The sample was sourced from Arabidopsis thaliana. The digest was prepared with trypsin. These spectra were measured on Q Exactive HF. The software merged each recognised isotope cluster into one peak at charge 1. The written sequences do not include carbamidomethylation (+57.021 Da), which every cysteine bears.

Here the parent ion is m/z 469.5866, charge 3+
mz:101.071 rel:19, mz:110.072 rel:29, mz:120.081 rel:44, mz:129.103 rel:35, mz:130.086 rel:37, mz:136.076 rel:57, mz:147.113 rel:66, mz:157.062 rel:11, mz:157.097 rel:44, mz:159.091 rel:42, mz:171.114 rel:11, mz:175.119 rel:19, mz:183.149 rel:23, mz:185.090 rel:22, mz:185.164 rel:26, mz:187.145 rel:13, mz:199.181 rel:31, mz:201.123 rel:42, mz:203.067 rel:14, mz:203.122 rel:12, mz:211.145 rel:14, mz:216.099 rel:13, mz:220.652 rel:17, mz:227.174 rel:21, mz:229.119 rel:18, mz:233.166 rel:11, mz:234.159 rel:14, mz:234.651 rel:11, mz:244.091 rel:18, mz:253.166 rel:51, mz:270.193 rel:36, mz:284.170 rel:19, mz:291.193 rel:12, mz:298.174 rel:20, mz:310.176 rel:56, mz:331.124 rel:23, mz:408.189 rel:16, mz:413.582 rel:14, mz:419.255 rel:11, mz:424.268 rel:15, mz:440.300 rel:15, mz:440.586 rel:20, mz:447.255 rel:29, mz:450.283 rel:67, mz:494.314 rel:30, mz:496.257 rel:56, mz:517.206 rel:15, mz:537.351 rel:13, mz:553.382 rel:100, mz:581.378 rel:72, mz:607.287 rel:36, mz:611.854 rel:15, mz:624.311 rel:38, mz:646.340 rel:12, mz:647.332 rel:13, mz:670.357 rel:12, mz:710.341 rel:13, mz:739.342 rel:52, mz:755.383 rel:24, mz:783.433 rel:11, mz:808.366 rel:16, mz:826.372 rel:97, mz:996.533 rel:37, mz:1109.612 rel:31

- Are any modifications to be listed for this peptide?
  None to report.

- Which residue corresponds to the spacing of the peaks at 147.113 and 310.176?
  Gap 163.063: tyrosine (Y), residue mass 163.063.

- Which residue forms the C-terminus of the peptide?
  Lysine, i.e. K.

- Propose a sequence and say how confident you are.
  * IRPTLSDQWYK [99%]

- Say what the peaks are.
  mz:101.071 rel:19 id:immonium Q, mz:110.072 rel:29 id:unassigned, mz:120.081 rel:44 id:unassigned, mz:129.103 rel:35 id:y1-18, mz:130.086 rel:37 id:y1-17, mz:136.076 rel:57 id:immonium Y, mz:147.113 rel:66 id:y1, mz:157.062 rel:11 id:unassigned, mz:157.097 rel:44 id:unassigned, mz:159.091 rel:42 id:immonium W, mz:171.114 rel:11 id:unassigned, mz:175.119 rel:19 id:b3-18^2+, mz:183.149 rel:23 id:unassigned, mz:185.090 rel:22 id:unassigned, mz:185.164 rel:26 id:unassigned, mz:187.145 rel:13 id:unassigned, mz:199.181 rel:31 id:unassigned, mz:201.123 rel:42 id:internal LS, mz:203.067 rel:14 id:internal SD, mz:203.122 rel:12 id:unassigned, mz:211.145 rel:14 id:unassigned, mz:216.099 rel:13 id:internal DQ-28, mz:220.652 rel:17 id:unassigned, mz:227.174 rel:21 id:unassigned, mz:229.119 rel:18 id:unassigned, mz:233.166 rel:11 id:unassigned, mz:234.159 rel:14 id:unassigned, mz:234.651 rel:11 id:b4^2+, mz:244.091 rel:18 id:internal DQ, mz:253.166 rel:51 id:b2-17, mz:270.193 rel:36 id:b2, mz:284.170 rel:19 id:unassigned, mz:291.193 rel:12 id:b5^2+, mz:298.174 rel:20 id:unassigned, mz:310.176 rel:56 id:y2, mz:331.124 rel:23 id:internal SDQ, mz:408.189 rel:16 id:unassigned, mz:413.582 rel:14 id:unassigned, mz:419.255 rel:11 id:unassigned, mz:424.268 rel:15 id:unassigned, mz:440.300 rel:15 id:unassigned, mz:440.586 rel:20 id:unassigned, mz:447.255 rel:29 id:unassigned, mz:450.283 rel:67 id:b4-18, mz:494.314 rel:30 id:unassigned, mz:496.257 rel:56 id:y3, mz:517.206 rel:15 id:internal SDQW, mz:537.351 rel:13 id:unassigned, mz:553.382 rel:100 id:a5, mz:581.378 rel:72 id:b5, mz:607.287 rel:36 id:y4-17, mz:611.854 rel:15 id:unassigned, mz:624.311 rel:38 id:y4, mz:646.340 rel:12 id:unassigned, mz:647.332 rel:13 id:y10^2+, mz:670.357 rel:12 id:unassigned, mz:710.341 rel:13 id:unassigned, mz:739.342 rel:52 id:y5, mz:755.383 rel:24 id:unassigned, mz:783.433 rel:11 id:b7, mz:808.366 rel:16 id:y6-18, mz:826.372 rel:97 id:y6, mz:996.533 rel:37 id:unassigned, mz:1109.612 rel:31 id:unassigned

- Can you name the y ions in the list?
  y1, y2, y3, y4, y5, y6 and y10.

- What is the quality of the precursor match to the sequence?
  The expected m/z is 469.5857, making the error +1.8 ppm.

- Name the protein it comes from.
  Ubiquitin C-terminal hydrolase 12 (UBP12, Q9FPT1), residues 460 to 470 (not unique: other genes encoding it, 6).